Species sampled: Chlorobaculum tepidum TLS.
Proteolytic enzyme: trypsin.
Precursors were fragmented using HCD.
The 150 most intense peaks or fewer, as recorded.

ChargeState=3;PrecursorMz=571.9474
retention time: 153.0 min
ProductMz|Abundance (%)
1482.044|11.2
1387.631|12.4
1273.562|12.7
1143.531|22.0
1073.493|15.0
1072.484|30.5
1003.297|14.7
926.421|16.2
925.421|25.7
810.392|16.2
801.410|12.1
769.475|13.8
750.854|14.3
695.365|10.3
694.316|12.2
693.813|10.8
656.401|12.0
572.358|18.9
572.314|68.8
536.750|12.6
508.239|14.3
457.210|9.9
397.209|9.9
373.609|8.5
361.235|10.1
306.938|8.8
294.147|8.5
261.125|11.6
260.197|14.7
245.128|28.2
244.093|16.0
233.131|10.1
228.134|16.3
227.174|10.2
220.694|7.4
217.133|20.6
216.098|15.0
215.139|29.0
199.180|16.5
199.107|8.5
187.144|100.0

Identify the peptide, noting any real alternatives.
TILNEAFDDFMNKR
Probability correct: 99%

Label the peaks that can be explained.
187.144	a2
199.180	internal IL-CO
215.139	b2
216.098	internal NE-CO
227.174	internal IL
228.134	internal LN
244.093	internal NE
536.750	y8²⁺
693.813	y11²⁺
694.316	y11²⁺ 13C
695.365	y5
810.392	y6
925.421	y7
926.421	y7 13C
1072.484	y8
1073.493	y8 13C
1143.531	y9

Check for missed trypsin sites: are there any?
1 (after K13).

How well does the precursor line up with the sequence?
The calculated m/z equals 571.9470; accordingly, the error equals +0.7 ppm.